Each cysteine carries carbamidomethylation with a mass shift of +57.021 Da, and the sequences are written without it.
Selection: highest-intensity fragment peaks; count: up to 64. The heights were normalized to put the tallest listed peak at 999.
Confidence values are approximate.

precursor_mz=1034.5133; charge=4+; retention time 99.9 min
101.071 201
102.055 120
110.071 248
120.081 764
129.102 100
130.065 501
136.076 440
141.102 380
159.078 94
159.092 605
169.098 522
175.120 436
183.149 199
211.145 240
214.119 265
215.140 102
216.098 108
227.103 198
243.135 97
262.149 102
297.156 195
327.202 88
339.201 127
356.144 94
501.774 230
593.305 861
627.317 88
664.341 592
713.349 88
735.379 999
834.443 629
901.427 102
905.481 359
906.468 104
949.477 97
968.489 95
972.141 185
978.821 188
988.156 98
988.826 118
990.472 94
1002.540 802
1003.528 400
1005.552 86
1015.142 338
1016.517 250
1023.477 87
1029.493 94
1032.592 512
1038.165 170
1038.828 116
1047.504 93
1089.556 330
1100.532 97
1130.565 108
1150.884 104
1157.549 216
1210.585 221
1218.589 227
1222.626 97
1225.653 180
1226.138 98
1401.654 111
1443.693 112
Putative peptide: (ac)-LPEEWSQWLGGSSWPGYVRPLPPAAIESPAVAAPAYSR 90%
Mods: acetylation on the N-terminus | Formula: C193H280N48O54 | Calculated mass: 4134.0640 Da | Precursor error: -9.6 ppm | Share of listed intensity explained: 59% | Protein match: Heat shock protein beta-1 (HSPB1, P04792) | Protein's organism: Homo sapiens
Ion assignments: Imm-Q (101.071) | Imm-E (102.055) | Imm-Y (136.076) | int PA-CO (141.102) | Imm-W (159.092) | int PA (169.098) | y1 (175.120) | int PL-CO (183.149) | int PL (211.145) | int IE-CO (215.140) | int SQ (216.098) | int PE (227.103) | int IE (243.135) | y2 (262.149) | y5(2+) (297.156) | int PAVA (339.201) | int PEE (356.144) | y10(2+) (501.774) | y5 (593.305) | y6 (664.341) | y7 (735.379) | y8 (834.443) | y9 (905.481) | y10 (1002.540) | y11 (1089.556) | y12 (1218.589) | y24(2+) (1225.653)

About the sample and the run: The sample originates from Homo sapiens. The sample: material: exosomes. Digestion of the proteins employed trypsin. Dissociation method: HCD.